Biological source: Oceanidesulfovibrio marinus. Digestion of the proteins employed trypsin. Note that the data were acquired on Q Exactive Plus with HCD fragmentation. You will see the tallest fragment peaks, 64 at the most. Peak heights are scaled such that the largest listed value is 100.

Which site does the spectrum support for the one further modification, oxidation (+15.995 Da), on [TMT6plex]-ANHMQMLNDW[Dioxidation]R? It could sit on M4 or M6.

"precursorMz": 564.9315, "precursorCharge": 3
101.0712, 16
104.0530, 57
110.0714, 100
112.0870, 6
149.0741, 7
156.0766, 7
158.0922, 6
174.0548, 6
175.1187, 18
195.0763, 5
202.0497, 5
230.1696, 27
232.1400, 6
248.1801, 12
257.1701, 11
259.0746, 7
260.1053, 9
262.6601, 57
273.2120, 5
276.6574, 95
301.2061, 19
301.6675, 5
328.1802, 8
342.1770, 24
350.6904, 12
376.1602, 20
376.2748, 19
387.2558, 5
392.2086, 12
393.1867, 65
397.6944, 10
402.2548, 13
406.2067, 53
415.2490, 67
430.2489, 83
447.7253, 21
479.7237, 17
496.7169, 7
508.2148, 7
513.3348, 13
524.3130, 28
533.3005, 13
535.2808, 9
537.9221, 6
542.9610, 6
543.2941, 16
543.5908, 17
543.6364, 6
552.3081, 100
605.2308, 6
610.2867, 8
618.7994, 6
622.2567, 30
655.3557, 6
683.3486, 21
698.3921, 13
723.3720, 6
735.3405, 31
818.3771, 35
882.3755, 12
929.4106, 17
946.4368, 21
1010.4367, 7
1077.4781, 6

The assignment to M6 agrees with b4^2 at 342.1770, b5^2 at 406.2067 and b4 at 683.3486, while the assignment to M4 does not. The modification is located at M6, i.e. [TMT6plex]-ANHMQM[Oxidation]LNDW[Dioxidation]R.

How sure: highly likely, 90%
Annotated peaks:
101.0712: imm Q
104.0530: imm M
110.0714: imm H
112.0870: imm R-NH3
158.0922: y1-NH3
175.1187: y1
230.1696: whole tag
260.1053: internal-MQ
273.2120: a1
276.6574: b3^2
301.2061: b1
342.1770: b4^2
376.1602: y2-NH3
387.2558: a2
393.1867: y2
397.6944: b5-NH3^2
406.2067: b5^2
415.2490: b2
479.7237: b6^2
496.7169: y7-H2O^2
508.2148: y3
524.3130: a3
535.2808: b3-NH3
552.3081: b3
605.2308: y4-NH3
622.2567: y4
655.3557: a4
683.3486: b4
735.3405: y5
818.3771: y6-CH4SO
882.3755: y6
946.4368: y7-CH4SO
1010.4367: y7
1077.4781: y8-CH4SO